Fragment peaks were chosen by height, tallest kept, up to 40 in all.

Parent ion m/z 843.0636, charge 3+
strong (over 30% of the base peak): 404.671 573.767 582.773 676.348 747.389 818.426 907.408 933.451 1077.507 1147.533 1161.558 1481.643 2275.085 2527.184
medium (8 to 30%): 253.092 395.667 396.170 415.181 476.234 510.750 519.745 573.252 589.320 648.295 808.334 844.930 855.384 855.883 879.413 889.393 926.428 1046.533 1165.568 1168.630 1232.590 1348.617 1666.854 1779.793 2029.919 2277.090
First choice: DHPYGHTVIGSMADLDAASLDDVK
Estimated confidence: 0.99
Lower-ranked matches: none
PTMs: none; Matched intensity: 80%; Bonds covered: 15 of 23; Protein match: M16 family peptidase (CCNA_02661, A0A0H3CB39); Position in protein: 211-234; Neutral mass: 2526.169 Da
Assignments: 253.092 = b2, 395.667 = b7-H2O(2+), 404.671 = b7(2+), 415.181 = internal ADLD, 476.234 = y4, 510.750 = b9(2+), 573.767 = b11-H2O(2+), 582.773 = b11(2+), 589.320 = y5, 648.295 = b12(2+), 676.348 = y6, 747.389 = y7, 808.334 = b7, 818.426 = y8, 855.384 = b16(2+), 855.883 = b16(2+) iso1, 879.413 = a8, 889.393 = b8-H2O, 907.408 = b8, 926.428 = b18(2+), 933.451 = y9, 1046.533 = y10, 1077.507 = b10, 1161.558 = y11, 1232.590 = y12, 1348.617 = b13-H2O, 1481.643 = b14, 2275.085 = y22, 2527.184 = precursor

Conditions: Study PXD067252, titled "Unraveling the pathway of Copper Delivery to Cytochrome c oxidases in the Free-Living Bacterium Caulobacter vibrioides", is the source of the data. The sample originates from Caulobacter vibrioides NA1000. Sample conditions: strain: NA1000; material: whole cells. Protease for the digest: trypsin. The mass spectrometer was timsTOF Pro.